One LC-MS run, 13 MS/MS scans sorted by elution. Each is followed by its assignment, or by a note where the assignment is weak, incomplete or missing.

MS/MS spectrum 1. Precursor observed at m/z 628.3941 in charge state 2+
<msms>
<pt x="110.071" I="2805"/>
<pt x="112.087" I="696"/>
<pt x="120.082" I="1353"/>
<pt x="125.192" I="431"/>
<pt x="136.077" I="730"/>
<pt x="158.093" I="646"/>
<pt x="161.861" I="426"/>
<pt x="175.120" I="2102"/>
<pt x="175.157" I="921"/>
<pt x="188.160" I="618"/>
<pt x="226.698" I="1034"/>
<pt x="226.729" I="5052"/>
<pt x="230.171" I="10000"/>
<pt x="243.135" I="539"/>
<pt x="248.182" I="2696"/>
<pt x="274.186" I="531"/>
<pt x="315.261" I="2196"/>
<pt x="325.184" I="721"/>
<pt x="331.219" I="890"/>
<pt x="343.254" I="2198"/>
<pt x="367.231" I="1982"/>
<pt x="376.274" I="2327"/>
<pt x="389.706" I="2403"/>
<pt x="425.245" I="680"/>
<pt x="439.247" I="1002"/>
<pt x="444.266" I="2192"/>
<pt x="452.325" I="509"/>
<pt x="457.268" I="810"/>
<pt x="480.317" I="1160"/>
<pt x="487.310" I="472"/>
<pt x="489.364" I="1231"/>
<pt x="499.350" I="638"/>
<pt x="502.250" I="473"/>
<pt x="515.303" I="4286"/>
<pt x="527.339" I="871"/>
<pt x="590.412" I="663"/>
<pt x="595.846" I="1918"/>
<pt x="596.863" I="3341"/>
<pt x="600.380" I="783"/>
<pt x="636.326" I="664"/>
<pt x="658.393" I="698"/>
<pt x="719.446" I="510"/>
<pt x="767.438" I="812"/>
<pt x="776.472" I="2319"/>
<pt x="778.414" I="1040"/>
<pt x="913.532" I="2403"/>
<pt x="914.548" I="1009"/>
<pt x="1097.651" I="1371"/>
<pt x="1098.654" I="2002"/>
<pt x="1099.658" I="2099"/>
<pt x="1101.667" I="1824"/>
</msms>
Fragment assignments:
| m/z | ion |
|---|---|
| 110.071 | H immonium |
| 230.171 | tag ion |
| 315.261 | a1 |
| 343.254 | b1 |
| 376.274 | y1 |
| 452.325 | a2 |
| 457.268 | y6(2+) |
| 480.317 | b2 |
| 489.364 | y2 |
| 590.412 | y3 |
| 719.446 | y4 |
| 767.438 | b5 |
| 776.472 | y5 |
| 913.532 | y6 |
| 914.548 | y6+i |
Interpretation: [TMT6plex]-IHGETLK[TMT6plex] (0.90)

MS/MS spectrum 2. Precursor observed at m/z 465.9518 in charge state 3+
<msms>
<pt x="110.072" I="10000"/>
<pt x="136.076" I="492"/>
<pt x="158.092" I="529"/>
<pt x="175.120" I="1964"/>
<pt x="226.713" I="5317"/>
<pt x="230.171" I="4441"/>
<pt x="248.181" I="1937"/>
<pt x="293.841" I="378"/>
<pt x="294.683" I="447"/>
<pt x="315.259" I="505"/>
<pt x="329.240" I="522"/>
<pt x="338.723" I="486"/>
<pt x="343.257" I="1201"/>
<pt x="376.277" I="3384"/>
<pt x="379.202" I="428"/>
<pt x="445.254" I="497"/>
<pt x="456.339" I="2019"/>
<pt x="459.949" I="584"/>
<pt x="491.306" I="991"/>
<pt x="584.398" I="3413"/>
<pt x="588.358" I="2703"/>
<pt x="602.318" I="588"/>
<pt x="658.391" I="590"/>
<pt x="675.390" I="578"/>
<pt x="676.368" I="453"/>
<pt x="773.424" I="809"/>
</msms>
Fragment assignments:
| m/z | ion |
|---|---|
| 110.072 | H immonium |
| 230.171 | tag ion |
| 294.683 | y3(2+) |
| 315.259 | a1 |
| 343.257 | b1 |
| 376.277 | y1 |
| 456.339 | b2 |
| 459.949 | parent-H2O(3+) |
| 491.306 | y2 |
| 584.398 | b3 |
| 588.358 | y3 |
| 675.390 | y4 |
Interpretation: [TMT6plex]-ILQHSPDK[TMT6plex] (0.90)

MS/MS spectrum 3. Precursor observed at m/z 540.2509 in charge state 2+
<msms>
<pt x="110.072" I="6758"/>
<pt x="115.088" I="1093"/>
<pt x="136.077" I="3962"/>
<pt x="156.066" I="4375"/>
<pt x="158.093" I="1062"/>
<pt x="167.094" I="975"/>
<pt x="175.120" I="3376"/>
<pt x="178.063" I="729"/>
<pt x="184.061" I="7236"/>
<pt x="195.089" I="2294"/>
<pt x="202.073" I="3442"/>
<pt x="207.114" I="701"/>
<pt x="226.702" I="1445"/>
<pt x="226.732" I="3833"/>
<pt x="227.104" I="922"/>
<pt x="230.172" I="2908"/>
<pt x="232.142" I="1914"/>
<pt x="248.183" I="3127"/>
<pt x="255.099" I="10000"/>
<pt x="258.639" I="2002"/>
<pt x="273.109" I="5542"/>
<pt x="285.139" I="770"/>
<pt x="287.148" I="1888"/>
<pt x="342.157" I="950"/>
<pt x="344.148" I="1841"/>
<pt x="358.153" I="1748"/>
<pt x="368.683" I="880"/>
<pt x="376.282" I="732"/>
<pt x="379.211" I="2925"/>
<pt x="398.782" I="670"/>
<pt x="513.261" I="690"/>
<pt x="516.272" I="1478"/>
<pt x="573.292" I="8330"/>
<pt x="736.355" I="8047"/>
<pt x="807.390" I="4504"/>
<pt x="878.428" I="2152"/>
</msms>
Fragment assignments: nothing assigned
Interpretation: unassigned

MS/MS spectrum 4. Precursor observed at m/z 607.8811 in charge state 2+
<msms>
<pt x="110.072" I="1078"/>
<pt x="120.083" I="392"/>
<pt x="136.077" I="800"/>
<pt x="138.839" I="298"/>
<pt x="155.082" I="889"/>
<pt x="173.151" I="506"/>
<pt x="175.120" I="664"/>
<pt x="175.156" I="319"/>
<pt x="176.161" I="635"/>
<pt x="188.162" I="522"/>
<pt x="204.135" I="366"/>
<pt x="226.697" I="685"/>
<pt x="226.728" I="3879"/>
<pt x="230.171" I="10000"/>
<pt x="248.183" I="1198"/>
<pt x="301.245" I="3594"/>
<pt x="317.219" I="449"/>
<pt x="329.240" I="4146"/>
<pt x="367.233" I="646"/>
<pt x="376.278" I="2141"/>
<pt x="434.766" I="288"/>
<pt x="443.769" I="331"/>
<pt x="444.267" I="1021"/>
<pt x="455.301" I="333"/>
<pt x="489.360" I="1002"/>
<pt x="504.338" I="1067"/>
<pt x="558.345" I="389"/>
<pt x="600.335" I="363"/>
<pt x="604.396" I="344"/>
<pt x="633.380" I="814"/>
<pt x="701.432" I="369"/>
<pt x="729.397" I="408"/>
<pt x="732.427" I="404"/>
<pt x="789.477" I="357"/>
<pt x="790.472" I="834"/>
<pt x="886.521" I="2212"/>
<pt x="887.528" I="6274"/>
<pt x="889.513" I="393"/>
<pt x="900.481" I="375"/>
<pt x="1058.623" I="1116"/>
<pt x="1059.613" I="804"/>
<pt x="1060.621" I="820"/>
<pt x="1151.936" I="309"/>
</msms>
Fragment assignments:
| m/z | ion |
|---|---|
| 230.171 | tag ion |
| 301.245 | a1 |
| 329.240 | b1 |
| 376.278 | y1 |
| 434.766 | y6-H2O(2+) |
| 443.769 | y6(2+) |
| 504.338 | y2 |
| 633.380 | y3 |
| 789.477 | y5 |
| 886.521 | y6 |
Interpretation: [TMT6plex]-VPGVEQK[TMT6plex] (0.90)

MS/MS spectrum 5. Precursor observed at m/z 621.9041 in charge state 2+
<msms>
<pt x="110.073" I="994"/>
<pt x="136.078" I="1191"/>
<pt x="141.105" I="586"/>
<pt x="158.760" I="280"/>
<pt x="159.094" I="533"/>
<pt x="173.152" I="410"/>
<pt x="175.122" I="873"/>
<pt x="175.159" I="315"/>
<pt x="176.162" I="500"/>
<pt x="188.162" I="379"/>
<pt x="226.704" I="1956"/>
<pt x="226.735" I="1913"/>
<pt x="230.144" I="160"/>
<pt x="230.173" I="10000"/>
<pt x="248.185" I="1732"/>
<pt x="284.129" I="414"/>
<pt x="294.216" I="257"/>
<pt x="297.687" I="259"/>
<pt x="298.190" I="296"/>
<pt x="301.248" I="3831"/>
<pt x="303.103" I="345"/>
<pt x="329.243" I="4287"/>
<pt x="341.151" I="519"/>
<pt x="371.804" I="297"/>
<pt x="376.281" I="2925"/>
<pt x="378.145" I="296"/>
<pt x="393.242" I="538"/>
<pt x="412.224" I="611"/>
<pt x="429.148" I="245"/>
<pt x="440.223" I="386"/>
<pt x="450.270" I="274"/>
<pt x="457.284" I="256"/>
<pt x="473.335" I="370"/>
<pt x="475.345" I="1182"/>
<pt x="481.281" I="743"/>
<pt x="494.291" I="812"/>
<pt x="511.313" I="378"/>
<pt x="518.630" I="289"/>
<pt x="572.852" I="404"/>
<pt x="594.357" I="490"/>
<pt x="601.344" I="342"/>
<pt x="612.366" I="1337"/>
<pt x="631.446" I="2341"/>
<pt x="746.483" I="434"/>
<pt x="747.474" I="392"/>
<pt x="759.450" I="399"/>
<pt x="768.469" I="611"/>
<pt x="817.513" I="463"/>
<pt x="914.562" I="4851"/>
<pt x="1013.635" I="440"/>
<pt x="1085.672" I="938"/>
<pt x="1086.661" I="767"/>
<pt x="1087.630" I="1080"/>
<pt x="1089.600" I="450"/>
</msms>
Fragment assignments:
| m/z | ion |
|---|---|
| 230.173 | tag ion |
| 284.129 | int(PAD) |
| 301.248 | a1 |
| 329.243 | b1 |
| 341.151 | int(PADG) |
| 376.281 | y1 |
| 440.223 | int(PADGV) |
| 475.345 | y2 |
| 594.357 | b4-H2O |
| 612.366 | b4 |
| 631.446 | y4 |
| 746.483 | y5 |
| 747.474 | y5+i |
| 768.469 | b6 |
| 817.513 | y6 |
| 914.562 | y7 |
Interpretation: [TMT6plex]-VPADGVVK[TMT6plex] (0.95)

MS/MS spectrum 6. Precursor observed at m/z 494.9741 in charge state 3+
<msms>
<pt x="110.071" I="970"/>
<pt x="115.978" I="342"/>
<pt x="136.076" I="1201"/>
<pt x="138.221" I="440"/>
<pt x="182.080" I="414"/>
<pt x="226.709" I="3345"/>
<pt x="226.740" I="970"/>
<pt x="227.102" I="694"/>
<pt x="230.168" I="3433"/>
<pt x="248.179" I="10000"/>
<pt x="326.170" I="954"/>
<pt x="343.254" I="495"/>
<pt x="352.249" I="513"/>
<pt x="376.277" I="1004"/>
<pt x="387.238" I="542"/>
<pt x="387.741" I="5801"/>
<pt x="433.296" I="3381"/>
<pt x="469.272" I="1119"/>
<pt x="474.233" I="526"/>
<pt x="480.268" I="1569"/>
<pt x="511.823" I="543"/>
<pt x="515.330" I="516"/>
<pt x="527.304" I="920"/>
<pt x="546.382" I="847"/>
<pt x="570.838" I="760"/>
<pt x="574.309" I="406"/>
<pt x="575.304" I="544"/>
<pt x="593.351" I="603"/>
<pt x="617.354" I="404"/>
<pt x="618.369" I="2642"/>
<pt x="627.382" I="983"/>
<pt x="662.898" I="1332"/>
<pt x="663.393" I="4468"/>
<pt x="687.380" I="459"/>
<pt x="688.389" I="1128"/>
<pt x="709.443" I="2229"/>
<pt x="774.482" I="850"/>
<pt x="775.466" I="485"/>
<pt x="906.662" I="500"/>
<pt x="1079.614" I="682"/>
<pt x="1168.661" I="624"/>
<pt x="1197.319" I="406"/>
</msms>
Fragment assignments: nothing assigned
Interpretation: unidentified

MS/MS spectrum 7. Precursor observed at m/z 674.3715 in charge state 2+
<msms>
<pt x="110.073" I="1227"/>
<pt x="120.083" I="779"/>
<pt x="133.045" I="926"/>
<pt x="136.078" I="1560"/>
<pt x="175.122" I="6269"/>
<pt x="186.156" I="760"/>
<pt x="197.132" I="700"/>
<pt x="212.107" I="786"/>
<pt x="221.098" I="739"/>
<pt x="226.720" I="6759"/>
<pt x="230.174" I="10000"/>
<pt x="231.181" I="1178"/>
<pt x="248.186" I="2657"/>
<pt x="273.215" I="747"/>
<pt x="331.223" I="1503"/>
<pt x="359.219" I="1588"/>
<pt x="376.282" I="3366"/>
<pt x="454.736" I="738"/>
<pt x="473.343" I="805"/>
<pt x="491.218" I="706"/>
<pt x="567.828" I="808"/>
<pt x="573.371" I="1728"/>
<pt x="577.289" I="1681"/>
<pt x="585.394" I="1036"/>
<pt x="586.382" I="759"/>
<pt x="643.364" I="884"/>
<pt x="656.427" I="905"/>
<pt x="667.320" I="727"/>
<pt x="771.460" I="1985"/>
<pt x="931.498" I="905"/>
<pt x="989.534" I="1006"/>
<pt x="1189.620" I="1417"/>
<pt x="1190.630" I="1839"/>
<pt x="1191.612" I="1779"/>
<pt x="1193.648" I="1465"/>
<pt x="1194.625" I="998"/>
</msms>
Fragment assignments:
| m/z | ion |
|---|---|
| 133.045 | C(cam) immonium |
| 175.122 | y1 |
| 230.174 | tag ion |
| 231.181 | tag ion+i |
| 331.223 | a1 |
| 359.219 | b1 |
| 577.289 | y4 |
| 585.394 | b3 |
| 656.427 | b4 |
| 771.460 | b5 |
| 931.498 | b6 |
| 989.534 | y8 |
Interpretation: [TMT6plex]-ELLADC[Carbamidomethyl]IER (0.95)

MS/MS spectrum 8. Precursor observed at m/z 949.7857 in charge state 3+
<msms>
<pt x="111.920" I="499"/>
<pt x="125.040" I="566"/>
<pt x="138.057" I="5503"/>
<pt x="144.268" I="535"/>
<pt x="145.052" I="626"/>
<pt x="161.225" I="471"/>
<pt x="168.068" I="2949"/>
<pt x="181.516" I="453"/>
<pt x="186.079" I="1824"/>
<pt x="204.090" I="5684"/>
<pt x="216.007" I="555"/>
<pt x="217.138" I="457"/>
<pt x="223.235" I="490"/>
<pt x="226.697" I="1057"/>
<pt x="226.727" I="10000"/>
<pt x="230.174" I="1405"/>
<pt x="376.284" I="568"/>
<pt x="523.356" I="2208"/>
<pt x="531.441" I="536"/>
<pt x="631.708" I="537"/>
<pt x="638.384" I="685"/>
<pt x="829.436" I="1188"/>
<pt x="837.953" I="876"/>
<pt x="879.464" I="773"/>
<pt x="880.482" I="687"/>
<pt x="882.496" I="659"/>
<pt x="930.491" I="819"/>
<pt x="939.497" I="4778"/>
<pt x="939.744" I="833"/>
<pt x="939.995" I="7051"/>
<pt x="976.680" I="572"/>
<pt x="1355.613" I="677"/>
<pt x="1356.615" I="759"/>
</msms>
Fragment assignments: nothing assigned
Interpretation: no reliable match

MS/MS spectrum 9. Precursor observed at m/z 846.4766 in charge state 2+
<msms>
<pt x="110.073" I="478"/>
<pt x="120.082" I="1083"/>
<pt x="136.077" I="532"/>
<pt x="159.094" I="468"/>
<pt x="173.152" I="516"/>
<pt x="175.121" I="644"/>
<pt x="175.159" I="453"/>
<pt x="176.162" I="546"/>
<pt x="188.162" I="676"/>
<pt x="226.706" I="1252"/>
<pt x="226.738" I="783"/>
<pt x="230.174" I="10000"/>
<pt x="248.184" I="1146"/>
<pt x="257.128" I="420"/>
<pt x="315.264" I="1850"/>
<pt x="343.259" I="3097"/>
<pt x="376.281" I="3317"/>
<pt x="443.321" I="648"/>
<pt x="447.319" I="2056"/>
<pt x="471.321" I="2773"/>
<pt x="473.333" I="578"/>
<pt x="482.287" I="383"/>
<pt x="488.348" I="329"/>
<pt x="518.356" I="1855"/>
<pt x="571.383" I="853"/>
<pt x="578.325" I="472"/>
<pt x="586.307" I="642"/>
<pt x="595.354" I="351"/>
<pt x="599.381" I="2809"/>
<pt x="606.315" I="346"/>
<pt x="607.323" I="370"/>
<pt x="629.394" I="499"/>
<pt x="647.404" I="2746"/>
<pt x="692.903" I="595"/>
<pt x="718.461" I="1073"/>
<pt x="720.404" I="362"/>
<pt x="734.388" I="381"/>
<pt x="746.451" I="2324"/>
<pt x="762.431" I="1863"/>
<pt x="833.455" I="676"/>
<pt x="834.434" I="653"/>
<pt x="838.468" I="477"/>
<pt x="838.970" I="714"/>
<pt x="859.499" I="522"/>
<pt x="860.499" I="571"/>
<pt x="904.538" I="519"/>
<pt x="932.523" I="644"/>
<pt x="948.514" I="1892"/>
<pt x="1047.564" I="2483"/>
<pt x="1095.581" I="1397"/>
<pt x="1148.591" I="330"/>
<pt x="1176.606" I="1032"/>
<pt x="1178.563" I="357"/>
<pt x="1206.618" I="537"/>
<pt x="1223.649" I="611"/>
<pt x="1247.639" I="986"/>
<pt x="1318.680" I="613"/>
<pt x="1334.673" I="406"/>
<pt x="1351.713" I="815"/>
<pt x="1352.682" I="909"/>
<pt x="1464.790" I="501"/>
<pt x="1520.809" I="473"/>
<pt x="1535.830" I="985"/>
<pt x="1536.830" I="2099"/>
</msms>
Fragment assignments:
| m/z | ion |
|---|---|
| 120.082 | F immonium |
| 159.094 | W immonium |
| 230.174 | tag ion |
| 376.281 | y1 |
| 447.319 | y2 |
| 578.325 | a3 |
| 606.315 | b3 |
| 833.455 | b5 |
| 859.499 | y5 |
| 860.499 | y5+i |
Interpretation: [TMT6plex]-DNFLNPWEAK[TMT6plex] (0.90)

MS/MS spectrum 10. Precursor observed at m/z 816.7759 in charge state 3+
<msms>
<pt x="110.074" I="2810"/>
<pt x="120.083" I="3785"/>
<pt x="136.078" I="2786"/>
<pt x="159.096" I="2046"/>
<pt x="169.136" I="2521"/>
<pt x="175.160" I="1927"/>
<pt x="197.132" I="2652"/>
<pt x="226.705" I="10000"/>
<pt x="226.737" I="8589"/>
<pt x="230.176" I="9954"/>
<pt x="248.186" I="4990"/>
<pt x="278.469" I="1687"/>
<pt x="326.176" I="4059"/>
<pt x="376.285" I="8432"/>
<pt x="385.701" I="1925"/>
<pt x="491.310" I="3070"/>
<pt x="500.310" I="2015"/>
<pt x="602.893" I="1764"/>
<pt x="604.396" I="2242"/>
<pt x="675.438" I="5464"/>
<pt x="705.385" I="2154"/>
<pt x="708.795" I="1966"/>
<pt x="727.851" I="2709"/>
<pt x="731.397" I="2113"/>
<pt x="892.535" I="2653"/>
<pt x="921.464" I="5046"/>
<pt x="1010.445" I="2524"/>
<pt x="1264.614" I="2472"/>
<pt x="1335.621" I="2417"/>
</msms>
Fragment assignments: nothing assigned
Interpretation: none found

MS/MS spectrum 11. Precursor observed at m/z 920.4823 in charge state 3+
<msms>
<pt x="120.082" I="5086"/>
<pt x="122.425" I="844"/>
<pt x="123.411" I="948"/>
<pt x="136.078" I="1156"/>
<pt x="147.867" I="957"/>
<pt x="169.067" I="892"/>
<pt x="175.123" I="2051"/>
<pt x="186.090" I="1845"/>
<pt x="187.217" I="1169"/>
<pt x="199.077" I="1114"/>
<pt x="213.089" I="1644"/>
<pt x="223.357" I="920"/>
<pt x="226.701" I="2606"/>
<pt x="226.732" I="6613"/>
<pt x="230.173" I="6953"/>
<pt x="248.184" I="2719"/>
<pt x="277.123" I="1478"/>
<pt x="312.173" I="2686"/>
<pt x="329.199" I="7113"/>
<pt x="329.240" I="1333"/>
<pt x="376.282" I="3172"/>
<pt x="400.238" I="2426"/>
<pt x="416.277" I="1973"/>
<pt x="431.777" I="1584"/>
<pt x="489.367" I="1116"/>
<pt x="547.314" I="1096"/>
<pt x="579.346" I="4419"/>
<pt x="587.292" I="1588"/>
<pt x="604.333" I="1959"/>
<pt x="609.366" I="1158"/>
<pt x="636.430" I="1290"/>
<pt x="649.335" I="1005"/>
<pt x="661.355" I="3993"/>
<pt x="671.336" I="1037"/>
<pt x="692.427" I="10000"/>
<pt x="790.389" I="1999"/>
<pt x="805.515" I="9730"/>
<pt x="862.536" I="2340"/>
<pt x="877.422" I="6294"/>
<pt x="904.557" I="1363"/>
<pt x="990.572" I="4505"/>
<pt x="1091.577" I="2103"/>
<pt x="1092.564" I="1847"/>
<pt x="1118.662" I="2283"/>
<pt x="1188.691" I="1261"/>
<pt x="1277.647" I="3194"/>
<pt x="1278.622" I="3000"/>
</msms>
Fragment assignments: nothing assigned
Interpretation: no peptide assigned

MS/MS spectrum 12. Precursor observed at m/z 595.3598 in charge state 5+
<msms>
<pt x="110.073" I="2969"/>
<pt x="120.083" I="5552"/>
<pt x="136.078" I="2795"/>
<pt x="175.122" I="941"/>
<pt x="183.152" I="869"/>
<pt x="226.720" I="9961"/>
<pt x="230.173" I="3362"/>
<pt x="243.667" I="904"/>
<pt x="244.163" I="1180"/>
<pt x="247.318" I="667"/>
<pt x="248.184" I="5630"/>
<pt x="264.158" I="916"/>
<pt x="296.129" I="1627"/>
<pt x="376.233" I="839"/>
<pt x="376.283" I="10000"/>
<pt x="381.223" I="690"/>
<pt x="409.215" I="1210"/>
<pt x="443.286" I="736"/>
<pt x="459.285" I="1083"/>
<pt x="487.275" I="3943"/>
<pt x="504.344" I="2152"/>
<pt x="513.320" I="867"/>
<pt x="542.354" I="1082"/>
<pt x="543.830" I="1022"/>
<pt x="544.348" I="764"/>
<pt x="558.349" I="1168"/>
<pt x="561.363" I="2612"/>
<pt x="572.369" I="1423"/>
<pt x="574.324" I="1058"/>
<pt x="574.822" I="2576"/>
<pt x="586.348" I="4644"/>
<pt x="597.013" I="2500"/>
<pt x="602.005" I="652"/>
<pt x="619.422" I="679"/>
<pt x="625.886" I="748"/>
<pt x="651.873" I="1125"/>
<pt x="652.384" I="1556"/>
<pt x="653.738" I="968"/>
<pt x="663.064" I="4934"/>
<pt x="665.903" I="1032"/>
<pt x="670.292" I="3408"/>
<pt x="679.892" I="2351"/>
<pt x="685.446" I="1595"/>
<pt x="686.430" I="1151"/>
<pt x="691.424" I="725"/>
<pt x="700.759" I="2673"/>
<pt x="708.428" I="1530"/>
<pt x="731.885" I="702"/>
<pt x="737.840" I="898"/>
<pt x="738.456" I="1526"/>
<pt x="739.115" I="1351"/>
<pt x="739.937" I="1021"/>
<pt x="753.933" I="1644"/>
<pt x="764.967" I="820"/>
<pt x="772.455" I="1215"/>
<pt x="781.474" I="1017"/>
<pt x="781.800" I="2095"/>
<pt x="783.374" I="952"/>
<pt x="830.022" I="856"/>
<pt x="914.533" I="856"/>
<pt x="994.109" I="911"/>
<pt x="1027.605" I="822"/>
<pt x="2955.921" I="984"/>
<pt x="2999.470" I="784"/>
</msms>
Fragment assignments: nothing assigned
Interpretation: unassigned

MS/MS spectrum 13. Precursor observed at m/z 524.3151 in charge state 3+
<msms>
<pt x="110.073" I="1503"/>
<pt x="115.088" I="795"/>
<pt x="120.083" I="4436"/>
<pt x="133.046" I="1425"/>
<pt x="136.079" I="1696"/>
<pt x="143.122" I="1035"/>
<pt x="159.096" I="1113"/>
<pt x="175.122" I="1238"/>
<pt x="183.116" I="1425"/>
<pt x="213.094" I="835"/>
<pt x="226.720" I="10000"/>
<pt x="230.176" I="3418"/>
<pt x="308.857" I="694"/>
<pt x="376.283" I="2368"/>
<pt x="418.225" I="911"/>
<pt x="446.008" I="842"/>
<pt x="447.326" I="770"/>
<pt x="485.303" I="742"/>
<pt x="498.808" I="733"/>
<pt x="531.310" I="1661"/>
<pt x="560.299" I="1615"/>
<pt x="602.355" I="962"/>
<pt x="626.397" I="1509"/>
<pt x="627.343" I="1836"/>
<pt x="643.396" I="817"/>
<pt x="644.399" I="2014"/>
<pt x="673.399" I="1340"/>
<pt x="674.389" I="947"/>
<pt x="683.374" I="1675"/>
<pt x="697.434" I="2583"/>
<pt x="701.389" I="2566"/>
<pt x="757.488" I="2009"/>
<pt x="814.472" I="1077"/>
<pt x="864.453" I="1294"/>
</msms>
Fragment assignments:
| m/z | ion |
|---|---|
| 159.096 | W immonium |
| 175.122 | y1 |
| 230.176 | tag ion |
| 418.225 | y3 |
| 485.303 | b3 |
| 531.310 | y4 |
| 644.399 | y5 |
| 683.374 | b5-H2O |
| 701.389 | b5 |
| 757.488 | y6 |
| 814.472 | b6 |
Interpretation: [TMT6plex]-GPTESILLLGWR (0.95)

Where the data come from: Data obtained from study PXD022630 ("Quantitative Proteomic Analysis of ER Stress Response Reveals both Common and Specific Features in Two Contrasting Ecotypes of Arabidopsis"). Species sampled: Arabidopsis thaliana. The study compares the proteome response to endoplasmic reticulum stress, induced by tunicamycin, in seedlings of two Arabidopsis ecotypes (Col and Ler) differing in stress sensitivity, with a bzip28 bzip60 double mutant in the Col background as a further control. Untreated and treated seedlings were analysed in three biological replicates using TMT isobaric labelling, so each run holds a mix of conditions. Sample details: material: whole seedlings. The proteins underwent trypsin digestion. Instrument: Q Exactive (fragmentation by HCD).